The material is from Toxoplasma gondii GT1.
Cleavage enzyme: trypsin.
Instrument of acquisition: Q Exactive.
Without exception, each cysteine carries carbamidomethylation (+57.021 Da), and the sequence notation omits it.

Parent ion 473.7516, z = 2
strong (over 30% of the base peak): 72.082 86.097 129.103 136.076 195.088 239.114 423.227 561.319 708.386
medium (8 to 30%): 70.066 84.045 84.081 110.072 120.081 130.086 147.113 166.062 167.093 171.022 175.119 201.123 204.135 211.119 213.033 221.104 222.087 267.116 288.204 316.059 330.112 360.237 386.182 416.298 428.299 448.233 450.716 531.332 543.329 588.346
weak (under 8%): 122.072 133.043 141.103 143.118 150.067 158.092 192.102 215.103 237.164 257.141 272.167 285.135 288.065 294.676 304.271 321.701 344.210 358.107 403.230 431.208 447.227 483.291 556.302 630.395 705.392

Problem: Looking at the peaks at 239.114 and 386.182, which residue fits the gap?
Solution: The gap equals 147.068 and corresponds to phenylalanine (F), which has a residue mass of 147.068.

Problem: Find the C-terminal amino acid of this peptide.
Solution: Arginine, written R.

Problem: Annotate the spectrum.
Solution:
m/z 175.119: y1 +R
m/z 288.204: y2 +I
m/z 448.233: y3 +C
m/z 561.319: y4 +L
m/z 708.386: y5 +F
m/z 423.227: y6(2+) +H
m/z 239.114: b2 +TH
m/z 386.182: b3 +F
m/z 158.092: y1-NH3
m/z 431.208: y3-NH3
m/z 221.104: b2-H2O
m/z 211.119: a2
m/z 86.097: imm(L/I)
m/z 110.072: imm(H)
m/z 120.081: imm(F)
m/z 133.043: imm(C(cam))

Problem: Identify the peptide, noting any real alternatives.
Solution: THFLCIR, probability 99%

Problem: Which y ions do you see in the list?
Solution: y1, y2, y3, y4, y5 and y6.

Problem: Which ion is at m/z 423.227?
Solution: Peak at m/z 423.227, assigned y6(2+): the last 6 residues (HFLCIR), charge 2+.

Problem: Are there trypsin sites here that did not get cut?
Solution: None present.

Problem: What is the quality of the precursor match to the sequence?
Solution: Calculated m/z 473.7500 implies an error of +3.4 ppm.